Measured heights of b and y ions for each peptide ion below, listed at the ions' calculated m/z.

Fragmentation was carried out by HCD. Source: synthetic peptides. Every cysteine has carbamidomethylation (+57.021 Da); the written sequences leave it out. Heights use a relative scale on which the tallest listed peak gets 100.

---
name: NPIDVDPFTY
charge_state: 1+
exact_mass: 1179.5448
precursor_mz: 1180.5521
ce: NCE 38
MZ: [182.0812,212.1030,283.1288,325.1870,430.1973,440.2140,527.2500,539.2824,642.2770,654.3093]
intensity: [11,46,31,94,6,100,13,8,1,6]
ann: ["y1","b2","y2","b3","y3","b4","y4","b5","y5","b6"]

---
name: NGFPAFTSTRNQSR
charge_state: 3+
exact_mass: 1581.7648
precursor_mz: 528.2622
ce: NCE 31
MZ: [172.0717,175.1190,319.1401,475.2441,548.7783,584.2969,632.8233,706.3575,734.8682]
intensity: [8,2,13,2,6,8,100,4,5]
ann: ["b2","y1","b3","y8^2","y9^2","y10^2","y11^2","y12^2","y13^2"]

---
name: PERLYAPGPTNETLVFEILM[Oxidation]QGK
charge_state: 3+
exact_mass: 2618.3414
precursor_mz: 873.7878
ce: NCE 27
MZ: [147.1128,204.1343,227.1026,332.1928,383.2037,414.2242,442.7349,479.2282,491.2613,496.2878,540.7916,541.7851,592.3123,598.8066,647.8574,659.3511,663.3279,712.3787,713.8517,730.3882,770.3937,819.9279,827.4410,834.4390,868.4504,884.4625,893.4622,945.4875,957.9835,981.5153,1014.5255,1062.5377,1071.0675,1080.5758,1082.5629,1144.5852,1193.6599,1196.6058,1208.6145,1294.7075,1325.6484,1423.7501,1426.6962,1537.7931,1539.7802,1638.8486]
intensity: [3,9,2,13,4,3,3,30,9,3,3,5,29,9,2,20,32,1,45,69,63,56,3,38,22,18,19,28,19,100,13,3,5,51,14,3,17,4,2,14,5,3,3,2,4,3]
ann: ["y1","y2","b2","y3","b3","b7^2","b8^2","y4","b9^2","b4","y9^2","b10^2","y5","b11^2","y11^2","b5","b12^2","y12^2","b13^2","b6","b14^2","b15^2","b7","y7","y15^2","b8","b16^2","y17^2","b17^2","b9","b18^2","y19^2","b19^2","y9","b10","b20^2","y10","b11","b21^2","y11","b12","y12","b13","y13","b14","b15"]

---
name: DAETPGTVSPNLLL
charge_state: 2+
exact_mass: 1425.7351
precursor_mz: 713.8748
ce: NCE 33
MZ: [132.1019,187.0713,245.1860,316.1139,417.1616,569.3657,656.3978,672.2835,771.3519,858.3840,1010.5881,1069.4796,1182.5637]
intensity: [44,82,91,100,71,26,20,12,29,15,36,21,15]
ann: ["y1","b2","y2","b3","b4","y5","y6","b7","b8","b9","y10","b11","b12"]

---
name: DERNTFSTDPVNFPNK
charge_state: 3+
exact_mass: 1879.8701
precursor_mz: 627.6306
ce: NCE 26
MZ: [147.1128,261.1557,308.6379,358.2085,382.1721,401.1779,408.2242,425.6881,465.7376,505.2769,515.2208,533.7255,582.2518,616.2686,619.3198,718.3882,762.3417,763.3369,815.4410,850.3690,930.4680,951.4166,1031.5156,1066.4436,1118.5476]
intensity: [3,3,5,24,4,2,68,9,8,10,4,6,3,29,28,12,2,39,100,20,17,10,8,40,8]
ann: ["y1","y2","b5^2","y3","b6^2","b3","y7^2","b7^2","y8^2","y4","b4","b9^2","b10^2","b5","y5","y6","b13^2","b6","y7","b7","y8","b8","y9","b9","y10"]

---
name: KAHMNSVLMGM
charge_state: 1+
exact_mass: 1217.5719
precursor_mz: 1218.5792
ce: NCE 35
MZ: [200.1394,337.1983,338.1203,451.2043,468.2387,582.2817,637.3048,669.3137,751.3477,768.3821,881.4662,1012.5067,1019.4471,1069.5281]
intensity: [11,45,8,10,69,30,6,46,28,100,97,65,22,21]
ann: ["b2","b3","y3","y4","b4","b5","y6","b6","y7","b7","b8","b9","y9","b10"]

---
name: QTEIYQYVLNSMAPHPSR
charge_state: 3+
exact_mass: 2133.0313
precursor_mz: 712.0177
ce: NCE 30
MZ: [175.1190,230.1135,297.1613,332.6799,359.1561,359.2037,441.7162,472.2402,498.7376,555.2797,593.3154,604.8138,635.3035,664.3525,686.3455,750.3748,763.3621,795.3930,831.9065,882.4250,888.4485,926.4254,952.9698,996.4680,1109.5520,1208.6205,1371.6838]
intensity: [23,19,27,6,13,63,12,12,12,24,100,17,5,52,40,20,6,27,43,31,10,10,11,58,46,12,12]
ann: ["y1","b2","y5^2","y6^2","b3","y3","y8^2","b4","y9^2","y10^2","y5","y11^2","b5","y6","y12^2","y13^2","b6","y7","y14^2","y8","y15^2","b7","y16^2","y9","y10","y11","y12"]

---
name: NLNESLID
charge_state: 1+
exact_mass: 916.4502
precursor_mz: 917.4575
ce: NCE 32
MZ: [228.1343,247.1288,342.1772,471.2198,558.2518,671.3359,784.4199]
intensity: [100,10,35,46,25,24,7]
ann: ["b2","y2","b3","b4","b5","b6","b7"]

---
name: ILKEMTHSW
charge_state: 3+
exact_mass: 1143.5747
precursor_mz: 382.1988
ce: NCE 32
MZ: [205.0972,227.1754,292.1292,429.1881,459.7105,484.3130,516.2526,530.2358,661.2762,790.3188,918.4138]
intensity: [62,5,89,69,47,6,18,39,41,100,27]
ann: ["y1","b2","y2","y3","y7^2","b4","y8^2","y4","y5","y6","y7"]

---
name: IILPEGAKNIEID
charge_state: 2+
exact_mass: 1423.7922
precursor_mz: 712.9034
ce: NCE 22
MZ: [134.0448,227.1754,247.1288,340.2595,376.1714,525.3213,543.2773,566.3548,589.8426,599.8193,623.3763,646.3846,694.4134,731.3934,822.5084,859.4520,936.5513,988.4946,1049.6354,1085.5474,1178.6780,1198.6313]
intensity: [2,84,30,51,5,2,92,2,35,72,1,27,4,2,1,5,2,3,9,100,33,17]
ann: ["y1","b2","y2","b3","y3","b10^2","y10^2","b5","b11^2","y11^2","b6","b12^2","b7","y6","b8","y8","b9","y9","b10","y10","b11","y11"]

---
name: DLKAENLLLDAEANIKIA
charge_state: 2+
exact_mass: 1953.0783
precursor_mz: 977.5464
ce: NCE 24
MZ: [229.1183,331.2340,357.2133,428.2504,444.3181,557.2930,558.3610,629.3981,671.3359,755.8910,758.4407,784.4199,812.4330,829.4778,863.4909,876.4805,897.5040,920.0330,933.0226,944.5048,1010.5881,1057.5887,1125.6150,1170.6729,1196.6521,1283.7570,1325.6947,1396.7318,1397.7998,1623.8589]
intensity: [2,35,5,8,5,10,8,10,6,10,6,16,25,16,20,22,18,37,100,21,14,19,13,15,5,4,11,3,6,5]
ann: ["b2","y3","b3","b4","y4","b5","y5","y6","b6","b14^2","y7","b7","b15^2","y8","y16^2","b16^2","b8","y17^2","b17^2","y9","b9","y10","b10","y11","b11","y12","b12","b13","y13","b15"]

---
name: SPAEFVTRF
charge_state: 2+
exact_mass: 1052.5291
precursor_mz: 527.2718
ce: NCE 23
MZ: [166.0863,185.0921,256.1292,322.1874,335.1896,385.1718,423.2350,435.2294,444.7323,483.7558,522.3035,532.2402,631.3086,669.3719,732.3563,798.4145,869.4516,888.4574,966.5043]
intensity: [20,40,39,9,3,54,29,12,100,85,40,19,10,66,2,31,35,7,1]
ann: ["y1","b2","b3","y2","y5^2","b4","y3","y7^2","b8^2","y8^2","y4","b5","b6","y5","b7","y6","y7","b8","y8"]

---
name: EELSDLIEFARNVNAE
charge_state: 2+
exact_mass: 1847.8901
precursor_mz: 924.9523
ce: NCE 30
MZ: [148.0604,219.0975,259.0925,333.1405,372.1765,432.2089,459.2086,546.2518,574.2355,652.3301,687.3196,702.3529,709.3515,758.8857,773.3900,800.4036,851.4258,920.4584,929.4462,1049.5011,1076.5146,1162.5851,1275.6692,1303.6528,1390.6962,1417.6958,1477.7281,1516.7642,1590.8123,1630.8071]
intensity: [9,20,89,17,27,2,6,3,30,2,31,35,4,2,40,8,1,54,4,100,1,63,24,6,18,6,23,11,5,2]
ann: ["y1","y2","b2","y3","b3","y4","b4","y5","b5","b11^2","b6","y6","b12^2","b13^2","y7","b7","b15^2","y8","b8","y9","b9","y10","y11","b11","y12","b12","y13","b13","y14","b14"]